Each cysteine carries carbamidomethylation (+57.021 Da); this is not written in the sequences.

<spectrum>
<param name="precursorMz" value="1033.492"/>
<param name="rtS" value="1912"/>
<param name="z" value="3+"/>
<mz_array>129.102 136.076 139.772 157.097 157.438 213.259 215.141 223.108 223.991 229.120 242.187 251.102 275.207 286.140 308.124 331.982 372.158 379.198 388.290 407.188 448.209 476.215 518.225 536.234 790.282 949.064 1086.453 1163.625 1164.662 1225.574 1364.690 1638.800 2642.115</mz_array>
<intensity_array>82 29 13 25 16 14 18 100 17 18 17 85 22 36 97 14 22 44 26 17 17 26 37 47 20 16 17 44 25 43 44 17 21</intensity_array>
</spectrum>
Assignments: y2 +KK at 275.21 | y3 +L at 388.29 | y10 at 1163.63 | y12 +NS at 1364.69 | y21(2+) at 1225.57 | b2 +SY at 251.10 | b3 +G at 308.12 | b4 +V at 407.19 | b5 +E at 536.23 | y1-H2O at 129.10 | b5-H2O at 518.23 | a2 at 223.11 | a4 at 379.20 | internal-GV at 157.10 | internal-VE at 229.12 | internal-LK at 242.19 | internal-GVE at 286.14 | internal-PTNY at 476.22 | Imm-Y at 136.08
Rank 1: SYGVEIPTNYSYSCINSPSEYEAVLKK
Estimated confidence: very likely, 90%
Lower-ranked matches: none close
Calculated mass: 3097.4590 Da
Share of listed intensity explained: 77%
Bond coverage: 9 of 26
Stretches of unproven order: S1-Y2, P7-I15, N16-S17, P18-V24

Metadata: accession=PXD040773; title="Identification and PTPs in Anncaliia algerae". Taxonomy: Anncaliia algerae. The study sought new polar tube proteins of the microsporidian Anncaliia algerae. Polar tubes were purified from germinated spores, and their proteins were extracted in three ways (total extract, SDS extract, and sequential SDS then DTT extract) and identified by LC-MS/MS. Conditions of this sample: material: purified polar tubes from germinated spores; extract: sequential extract: 2.5% SDS, then 2.5% SDS with 100 mM DTT. The protease used was trypsin. Instrument: Q Exactive HF, HCD.